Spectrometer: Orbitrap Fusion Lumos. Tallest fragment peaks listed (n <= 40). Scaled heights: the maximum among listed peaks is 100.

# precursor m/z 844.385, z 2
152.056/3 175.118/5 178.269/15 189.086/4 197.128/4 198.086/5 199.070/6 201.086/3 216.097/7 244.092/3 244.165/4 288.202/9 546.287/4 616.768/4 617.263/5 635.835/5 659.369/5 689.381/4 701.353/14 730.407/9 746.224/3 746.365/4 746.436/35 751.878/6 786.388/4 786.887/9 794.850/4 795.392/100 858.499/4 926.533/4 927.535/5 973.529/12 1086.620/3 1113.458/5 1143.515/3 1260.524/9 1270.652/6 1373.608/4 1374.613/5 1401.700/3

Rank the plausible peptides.
1) STMS[Phospho]DIDKALEELR (99%)

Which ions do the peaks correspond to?
175.118 y1 | 288.202 y2 | 546.287 y4 | 659.369 y5 | 730.407 y6 | 858.499 y7 | 973.529 y8 | 1086.620 y9 | 189.086 b2 | 1270.652 y11-H3PO4 | 635.835 y11-H3PO4^2 | 1401.700 y12-H3PO4 | 701.353 y12-H3PO4^2 | 751.878 y13-H3PO4^2 | 617.263 b6-H3PO4 | 795.392 precursor-H3PO4^2

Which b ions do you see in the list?
b2.

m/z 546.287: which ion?
m/z 546.287 is labelled y4, which refers to the last 4 residues (EELR), charge 1+.